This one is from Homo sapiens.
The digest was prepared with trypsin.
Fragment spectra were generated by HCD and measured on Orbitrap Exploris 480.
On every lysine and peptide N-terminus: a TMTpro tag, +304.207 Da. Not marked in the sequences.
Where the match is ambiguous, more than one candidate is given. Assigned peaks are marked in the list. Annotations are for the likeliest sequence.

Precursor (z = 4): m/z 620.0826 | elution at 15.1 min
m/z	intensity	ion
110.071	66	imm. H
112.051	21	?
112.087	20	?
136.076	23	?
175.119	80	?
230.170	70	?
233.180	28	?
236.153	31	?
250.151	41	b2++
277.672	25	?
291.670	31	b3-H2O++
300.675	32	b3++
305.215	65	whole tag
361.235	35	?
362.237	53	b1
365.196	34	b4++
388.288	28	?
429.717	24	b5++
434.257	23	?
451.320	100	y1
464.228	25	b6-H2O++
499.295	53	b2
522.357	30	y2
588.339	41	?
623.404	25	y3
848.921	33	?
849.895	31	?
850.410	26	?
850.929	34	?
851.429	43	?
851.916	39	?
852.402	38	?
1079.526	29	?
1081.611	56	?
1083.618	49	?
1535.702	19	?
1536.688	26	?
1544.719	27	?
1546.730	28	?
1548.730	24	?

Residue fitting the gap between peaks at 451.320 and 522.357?
The spacing comes out at 71.037. That corresponds to alanine (A), residue mass 71.037.

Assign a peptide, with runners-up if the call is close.
GHTEESM(+15.99)TNDKTAK [99%]

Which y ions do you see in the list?
y1, y2 and y3.

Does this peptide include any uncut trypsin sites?
The peptide has 1, after K11.